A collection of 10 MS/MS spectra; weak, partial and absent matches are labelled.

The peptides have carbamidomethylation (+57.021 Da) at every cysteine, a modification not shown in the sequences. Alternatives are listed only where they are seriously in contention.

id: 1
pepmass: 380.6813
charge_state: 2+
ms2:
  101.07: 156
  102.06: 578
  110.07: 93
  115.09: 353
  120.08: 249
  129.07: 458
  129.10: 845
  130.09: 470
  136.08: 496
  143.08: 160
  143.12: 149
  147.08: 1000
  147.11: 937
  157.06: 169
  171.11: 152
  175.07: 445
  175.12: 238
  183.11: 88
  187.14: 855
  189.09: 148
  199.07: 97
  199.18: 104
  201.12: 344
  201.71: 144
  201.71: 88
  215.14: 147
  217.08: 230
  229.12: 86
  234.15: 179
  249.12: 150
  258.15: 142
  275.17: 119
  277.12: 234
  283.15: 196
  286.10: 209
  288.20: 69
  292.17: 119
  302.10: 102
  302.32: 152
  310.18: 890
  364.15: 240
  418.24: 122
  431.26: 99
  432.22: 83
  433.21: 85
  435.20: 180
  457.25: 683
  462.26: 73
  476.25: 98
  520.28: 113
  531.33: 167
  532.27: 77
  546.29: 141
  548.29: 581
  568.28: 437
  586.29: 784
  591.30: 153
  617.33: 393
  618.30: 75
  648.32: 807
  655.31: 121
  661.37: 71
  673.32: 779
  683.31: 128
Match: unknown

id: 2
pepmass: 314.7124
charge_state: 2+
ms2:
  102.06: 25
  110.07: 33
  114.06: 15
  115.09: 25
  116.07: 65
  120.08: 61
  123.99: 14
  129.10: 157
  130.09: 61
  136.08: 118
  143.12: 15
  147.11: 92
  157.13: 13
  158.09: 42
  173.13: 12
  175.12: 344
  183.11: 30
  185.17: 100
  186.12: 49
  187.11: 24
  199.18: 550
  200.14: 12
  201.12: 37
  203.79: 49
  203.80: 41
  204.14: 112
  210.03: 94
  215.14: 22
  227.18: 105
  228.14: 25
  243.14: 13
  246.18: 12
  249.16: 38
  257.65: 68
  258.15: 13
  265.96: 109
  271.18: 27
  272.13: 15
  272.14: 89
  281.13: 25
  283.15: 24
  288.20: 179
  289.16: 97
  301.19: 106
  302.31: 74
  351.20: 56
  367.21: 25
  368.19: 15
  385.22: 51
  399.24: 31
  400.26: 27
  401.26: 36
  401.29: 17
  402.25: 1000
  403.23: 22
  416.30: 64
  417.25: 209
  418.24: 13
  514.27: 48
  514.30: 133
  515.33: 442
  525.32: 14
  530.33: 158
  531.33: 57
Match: no confident match

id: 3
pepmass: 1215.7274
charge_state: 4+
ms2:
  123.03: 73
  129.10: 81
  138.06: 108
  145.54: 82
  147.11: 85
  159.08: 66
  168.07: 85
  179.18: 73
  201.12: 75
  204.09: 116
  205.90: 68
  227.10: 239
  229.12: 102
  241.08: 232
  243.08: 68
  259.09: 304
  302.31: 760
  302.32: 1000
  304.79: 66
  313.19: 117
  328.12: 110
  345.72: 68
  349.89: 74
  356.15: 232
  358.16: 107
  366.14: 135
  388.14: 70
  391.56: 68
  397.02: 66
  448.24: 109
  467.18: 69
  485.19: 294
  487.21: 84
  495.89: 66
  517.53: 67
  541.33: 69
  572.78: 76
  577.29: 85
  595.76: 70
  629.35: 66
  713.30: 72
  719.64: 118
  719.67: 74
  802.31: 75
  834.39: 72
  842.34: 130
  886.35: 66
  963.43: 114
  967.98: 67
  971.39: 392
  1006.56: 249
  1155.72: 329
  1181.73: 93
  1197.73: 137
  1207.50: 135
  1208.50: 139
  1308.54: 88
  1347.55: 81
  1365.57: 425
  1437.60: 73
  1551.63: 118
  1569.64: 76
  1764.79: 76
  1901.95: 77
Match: unidentified

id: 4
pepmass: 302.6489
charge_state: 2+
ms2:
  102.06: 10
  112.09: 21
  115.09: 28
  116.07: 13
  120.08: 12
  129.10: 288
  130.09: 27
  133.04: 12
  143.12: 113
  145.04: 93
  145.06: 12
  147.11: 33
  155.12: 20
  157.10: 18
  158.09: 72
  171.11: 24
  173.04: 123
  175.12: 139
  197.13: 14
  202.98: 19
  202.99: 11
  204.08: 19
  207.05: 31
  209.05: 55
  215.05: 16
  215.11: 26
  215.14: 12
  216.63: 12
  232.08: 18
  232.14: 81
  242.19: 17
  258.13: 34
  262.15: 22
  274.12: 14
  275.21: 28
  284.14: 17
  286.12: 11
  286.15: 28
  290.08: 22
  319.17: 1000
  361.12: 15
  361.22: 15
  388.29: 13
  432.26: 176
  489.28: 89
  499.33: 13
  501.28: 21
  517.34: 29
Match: unassigned

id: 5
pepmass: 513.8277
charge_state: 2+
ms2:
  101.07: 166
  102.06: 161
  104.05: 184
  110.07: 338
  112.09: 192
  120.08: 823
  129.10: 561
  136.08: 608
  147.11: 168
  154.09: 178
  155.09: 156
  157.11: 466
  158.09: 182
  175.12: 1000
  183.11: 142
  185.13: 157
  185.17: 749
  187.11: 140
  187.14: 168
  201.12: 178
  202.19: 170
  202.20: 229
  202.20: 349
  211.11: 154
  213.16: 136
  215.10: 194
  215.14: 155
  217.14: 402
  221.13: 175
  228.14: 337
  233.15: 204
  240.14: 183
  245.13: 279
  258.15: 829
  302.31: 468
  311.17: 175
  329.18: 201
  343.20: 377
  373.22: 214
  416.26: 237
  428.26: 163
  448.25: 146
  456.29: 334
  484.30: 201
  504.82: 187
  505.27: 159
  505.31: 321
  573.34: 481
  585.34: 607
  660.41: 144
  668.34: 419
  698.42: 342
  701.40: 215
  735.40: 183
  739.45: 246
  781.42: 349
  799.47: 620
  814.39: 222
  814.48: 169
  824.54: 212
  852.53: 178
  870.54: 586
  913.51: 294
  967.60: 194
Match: RPLTLASLR [likely]
Ions assigned: 112.09 R-NH3 immonium, 157.11 y1-H2O, 158.09 y1-NH3, 175.12 y1, 504.82 precursor-H2O++, 505.31 precursor-NH3++, 660.41 y6, 739.45 b7, 824.54 a8, 852.53 b8, 870.54 y8

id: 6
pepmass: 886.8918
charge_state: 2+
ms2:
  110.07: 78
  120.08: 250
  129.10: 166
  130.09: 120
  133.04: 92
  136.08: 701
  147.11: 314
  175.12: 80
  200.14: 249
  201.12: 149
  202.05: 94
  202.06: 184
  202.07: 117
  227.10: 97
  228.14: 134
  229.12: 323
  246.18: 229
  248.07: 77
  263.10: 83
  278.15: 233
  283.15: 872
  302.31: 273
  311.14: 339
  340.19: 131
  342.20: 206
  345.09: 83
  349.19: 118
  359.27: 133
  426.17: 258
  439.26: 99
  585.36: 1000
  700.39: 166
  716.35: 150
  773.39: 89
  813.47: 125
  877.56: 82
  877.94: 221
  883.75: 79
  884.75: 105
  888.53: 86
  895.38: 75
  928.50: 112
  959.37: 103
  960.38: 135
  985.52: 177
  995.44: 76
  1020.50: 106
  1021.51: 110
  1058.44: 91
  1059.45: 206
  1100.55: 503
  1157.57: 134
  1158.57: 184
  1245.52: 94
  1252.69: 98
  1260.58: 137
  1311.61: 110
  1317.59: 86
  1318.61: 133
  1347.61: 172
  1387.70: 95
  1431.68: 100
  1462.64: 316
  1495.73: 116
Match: no peptide assigned

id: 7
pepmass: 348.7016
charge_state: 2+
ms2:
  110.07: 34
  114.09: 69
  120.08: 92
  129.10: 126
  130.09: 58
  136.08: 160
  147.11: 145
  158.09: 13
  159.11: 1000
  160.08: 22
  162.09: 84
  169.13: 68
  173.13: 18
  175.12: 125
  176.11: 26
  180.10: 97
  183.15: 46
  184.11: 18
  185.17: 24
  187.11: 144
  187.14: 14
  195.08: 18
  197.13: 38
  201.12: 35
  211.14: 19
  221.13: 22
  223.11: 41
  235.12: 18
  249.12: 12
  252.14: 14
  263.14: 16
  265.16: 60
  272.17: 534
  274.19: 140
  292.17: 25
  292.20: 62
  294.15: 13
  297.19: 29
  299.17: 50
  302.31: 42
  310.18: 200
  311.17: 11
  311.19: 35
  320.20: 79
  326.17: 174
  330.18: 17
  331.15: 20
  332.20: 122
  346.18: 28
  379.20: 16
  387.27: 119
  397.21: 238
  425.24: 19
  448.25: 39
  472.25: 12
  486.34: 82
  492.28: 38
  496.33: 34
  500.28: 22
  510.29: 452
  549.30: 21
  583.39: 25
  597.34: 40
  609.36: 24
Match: none found

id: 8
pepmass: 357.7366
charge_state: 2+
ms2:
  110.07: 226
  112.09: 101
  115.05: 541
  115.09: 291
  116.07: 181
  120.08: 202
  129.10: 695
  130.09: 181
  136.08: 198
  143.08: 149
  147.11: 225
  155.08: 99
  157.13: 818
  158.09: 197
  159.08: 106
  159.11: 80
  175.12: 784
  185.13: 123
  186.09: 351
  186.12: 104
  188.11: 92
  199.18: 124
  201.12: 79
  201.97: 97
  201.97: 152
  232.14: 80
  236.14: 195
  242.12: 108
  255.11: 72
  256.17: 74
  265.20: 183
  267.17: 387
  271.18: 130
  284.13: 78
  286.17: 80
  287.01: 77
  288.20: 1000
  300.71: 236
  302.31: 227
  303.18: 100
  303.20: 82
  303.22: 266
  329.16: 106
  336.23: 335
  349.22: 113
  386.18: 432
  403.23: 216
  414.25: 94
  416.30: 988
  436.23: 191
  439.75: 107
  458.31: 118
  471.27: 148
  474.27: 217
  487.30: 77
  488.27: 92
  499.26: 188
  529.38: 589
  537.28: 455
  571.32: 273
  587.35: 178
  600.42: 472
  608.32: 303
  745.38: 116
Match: unknown

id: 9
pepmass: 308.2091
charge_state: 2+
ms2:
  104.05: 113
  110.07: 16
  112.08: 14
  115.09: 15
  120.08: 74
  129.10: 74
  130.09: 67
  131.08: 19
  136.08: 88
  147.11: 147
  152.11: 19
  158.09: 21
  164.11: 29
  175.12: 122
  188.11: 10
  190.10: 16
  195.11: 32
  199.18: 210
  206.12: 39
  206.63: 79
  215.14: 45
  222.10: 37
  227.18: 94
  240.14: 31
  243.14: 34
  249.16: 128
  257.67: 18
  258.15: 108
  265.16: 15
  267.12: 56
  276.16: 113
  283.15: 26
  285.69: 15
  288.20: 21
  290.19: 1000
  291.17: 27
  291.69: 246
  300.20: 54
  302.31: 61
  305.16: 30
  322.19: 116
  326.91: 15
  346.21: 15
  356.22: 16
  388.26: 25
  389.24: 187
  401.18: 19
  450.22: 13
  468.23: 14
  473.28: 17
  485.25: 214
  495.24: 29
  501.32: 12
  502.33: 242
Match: none found

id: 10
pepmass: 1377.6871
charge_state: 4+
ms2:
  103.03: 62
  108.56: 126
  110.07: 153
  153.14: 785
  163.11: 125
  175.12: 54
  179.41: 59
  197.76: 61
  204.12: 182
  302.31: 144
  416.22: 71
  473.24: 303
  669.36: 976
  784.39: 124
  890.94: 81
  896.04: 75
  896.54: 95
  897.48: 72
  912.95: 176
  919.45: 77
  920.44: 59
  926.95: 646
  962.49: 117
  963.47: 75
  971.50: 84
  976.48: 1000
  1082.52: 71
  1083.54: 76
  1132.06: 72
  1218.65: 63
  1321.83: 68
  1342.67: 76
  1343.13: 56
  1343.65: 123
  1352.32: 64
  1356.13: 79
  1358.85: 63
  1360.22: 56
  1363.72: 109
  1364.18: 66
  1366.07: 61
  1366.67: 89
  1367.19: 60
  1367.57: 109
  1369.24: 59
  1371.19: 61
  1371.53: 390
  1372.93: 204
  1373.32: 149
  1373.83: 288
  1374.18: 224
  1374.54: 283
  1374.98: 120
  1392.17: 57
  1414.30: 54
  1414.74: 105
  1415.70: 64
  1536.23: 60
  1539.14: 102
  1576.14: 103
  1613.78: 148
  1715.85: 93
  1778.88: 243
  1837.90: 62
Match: not identified

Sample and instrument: The analysed material came from Bos taurus. Sample details: material: in vitro matured oocytes (pool of 200). Proteins were cut into peptides with trypsin. Tandem mass spectra were obtained on Q Exactive.